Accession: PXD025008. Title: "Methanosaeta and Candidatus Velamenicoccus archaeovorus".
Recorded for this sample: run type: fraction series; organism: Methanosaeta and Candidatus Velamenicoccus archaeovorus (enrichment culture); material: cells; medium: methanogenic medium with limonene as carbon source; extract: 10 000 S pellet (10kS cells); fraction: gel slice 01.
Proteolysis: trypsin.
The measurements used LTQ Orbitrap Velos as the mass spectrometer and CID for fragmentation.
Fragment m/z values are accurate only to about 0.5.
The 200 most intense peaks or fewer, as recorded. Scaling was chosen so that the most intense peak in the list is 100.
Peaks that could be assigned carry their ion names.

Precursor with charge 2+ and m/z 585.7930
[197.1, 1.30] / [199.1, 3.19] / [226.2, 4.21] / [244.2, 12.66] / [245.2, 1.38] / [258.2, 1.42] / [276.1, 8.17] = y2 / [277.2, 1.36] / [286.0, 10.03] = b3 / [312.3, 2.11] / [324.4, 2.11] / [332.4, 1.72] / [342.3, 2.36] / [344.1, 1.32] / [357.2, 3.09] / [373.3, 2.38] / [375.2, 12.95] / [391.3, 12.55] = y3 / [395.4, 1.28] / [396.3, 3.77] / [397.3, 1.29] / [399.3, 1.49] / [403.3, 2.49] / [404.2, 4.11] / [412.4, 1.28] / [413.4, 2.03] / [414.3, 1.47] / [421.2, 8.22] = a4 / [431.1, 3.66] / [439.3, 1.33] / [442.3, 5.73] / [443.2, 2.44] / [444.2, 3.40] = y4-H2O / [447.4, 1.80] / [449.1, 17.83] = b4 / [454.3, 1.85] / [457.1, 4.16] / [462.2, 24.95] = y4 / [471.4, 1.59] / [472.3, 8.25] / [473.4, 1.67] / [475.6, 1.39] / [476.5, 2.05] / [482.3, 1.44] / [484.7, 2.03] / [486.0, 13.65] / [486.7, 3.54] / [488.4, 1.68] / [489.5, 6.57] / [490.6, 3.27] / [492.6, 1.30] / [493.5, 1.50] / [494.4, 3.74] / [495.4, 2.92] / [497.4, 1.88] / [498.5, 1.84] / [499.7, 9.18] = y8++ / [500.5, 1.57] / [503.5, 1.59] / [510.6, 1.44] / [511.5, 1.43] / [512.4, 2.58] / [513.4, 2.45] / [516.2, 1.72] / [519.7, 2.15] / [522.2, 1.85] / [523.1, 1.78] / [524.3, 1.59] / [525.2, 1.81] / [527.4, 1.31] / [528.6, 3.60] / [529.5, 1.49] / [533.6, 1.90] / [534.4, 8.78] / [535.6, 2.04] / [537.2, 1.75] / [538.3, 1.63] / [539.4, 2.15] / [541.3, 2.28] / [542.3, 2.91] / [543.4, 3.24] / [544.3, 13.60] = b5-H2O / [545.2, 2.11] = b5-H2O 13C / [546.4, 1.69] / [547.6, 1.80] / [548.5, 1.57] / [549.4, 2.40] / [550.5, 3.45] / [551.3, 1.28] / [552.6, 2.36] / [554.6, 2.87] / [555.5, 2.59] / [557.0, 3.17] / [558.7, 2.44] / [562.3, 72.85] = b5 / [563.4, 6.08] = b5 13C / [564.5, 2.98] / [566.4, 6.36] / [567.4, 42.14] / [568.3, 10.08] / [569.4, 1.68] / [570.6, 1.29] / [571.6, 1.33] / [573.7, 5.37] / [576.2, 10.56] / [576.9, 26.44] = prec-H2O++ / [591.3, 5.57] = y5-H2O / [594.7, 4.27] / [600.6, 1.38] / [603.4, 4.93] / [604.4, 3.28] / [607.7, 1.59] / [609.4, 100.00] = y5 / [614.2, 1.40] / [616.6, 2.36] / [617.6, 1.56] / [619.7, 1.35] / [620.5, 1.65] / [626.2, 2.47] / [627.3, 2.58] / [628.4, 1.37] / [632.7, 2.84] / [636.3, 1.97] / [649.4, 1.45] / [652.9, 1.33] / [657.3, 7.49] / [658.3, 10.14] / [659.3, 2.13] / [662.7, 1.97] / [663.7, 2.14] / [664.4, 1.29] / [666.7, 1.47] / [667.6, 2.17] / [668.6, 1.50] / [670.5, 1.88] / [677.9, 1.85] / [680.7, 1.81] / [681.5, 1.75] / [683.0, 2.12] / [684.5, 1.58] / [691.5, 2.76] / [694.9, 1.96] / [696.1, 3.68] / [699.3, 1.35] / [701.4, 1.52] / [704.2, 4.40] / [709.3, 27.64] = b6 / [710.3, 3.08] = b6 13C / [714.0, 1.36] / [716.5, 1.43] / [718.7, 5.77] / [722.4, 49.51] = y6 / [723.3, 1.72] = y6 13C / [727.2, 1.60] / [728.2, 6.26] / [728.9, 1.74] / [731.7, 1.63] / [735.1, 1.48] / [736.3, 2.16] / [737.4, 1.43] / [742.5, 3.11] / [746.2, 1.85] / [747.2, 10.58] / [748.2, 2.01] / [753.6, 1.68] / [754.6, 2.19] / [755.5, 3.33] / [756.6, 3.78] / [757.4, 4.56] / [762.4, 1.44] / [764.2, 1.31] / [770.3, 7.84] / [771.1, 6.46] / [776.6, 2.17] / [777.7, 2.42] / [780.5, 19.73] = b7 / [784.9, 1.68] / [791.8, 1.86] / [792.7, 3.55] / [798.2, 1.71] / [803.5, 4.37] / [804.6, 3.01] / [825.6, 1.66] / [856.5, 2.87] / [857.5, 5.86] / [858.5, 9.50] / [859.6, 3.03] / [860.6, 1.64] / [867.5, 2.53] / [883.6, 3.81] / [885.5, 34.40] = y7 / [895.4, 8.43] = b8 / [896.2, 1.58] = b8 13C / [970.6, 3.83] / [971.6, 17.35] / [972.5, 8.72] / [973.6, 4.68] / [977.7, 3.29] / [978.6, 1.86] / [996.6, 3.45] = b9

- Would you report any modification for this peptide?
  No, none.

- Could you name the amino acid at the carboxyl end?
  Arginine (R).

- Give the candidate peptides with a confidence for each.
  GDIYIFADTR [99%]

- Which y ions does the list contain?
  y2, y3, y4, y5, y6, y7 and y8.

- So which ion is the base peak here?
  m/z 609.4 corresponds to y5, i.e. the last 5 residues (FADTR), charge 1+.